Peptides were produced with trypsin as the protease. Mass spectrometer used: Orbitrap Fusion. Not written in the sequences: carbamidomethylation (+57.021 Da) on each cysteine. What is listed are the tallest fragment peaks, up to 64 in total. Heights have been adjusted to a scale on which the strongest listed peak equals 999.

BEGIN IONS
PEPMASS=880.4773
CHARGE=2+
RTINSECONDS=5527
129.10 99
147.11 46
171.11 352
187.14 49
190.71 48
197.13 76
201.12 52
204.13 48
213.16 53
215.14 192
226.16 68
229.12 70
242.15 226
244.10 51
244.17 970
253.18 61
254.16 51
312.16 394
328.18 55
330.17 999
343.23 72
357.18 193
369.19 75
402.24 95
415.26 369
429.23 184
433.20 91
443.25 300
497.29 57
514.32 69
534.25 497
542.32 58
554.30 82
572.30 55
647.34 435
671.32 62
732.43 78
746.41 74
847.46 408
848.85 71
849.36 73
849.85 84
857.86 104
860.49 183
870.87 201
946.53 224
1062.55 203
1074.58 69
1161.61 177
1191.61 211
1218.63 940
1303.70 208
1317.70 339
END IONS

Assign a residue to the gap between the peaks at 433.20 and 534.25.
The gap amounts to 101.05; the matching residue is threonine (T) at residue mass 101.05.

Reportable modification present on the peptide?
Nope.

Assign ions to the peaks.
mz,ion
147.11,y1 +K
204.13,y2 +G
433.20,y4 +ND
534.25,y5 +T
647.34,y6 +I
746.41,y7 +V
847.46,y8 +T
946.53,y9 +V
1074.58,y10 +Q
1161.61,y11 +S
1218.63,y12 +G
1317.70,y13 +V
215.14,b2 +LT
330.17,b3 +D
443.25,b4 +L
542.32,b5 +V
129.10,y1-H2O
572.30,y11-H2O++
197.13,b2-H2O
312.16,b3-H2O
187.14,a2
415.26,a4
514.32,a5
201.12,internal VT
213.16,internal LV
229.12,internal DL
429.23,internal TDLV

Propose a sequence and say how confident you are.
LTDLVGSQVTVITNDGK
Est. probability: 99%
Runners-up: none in contention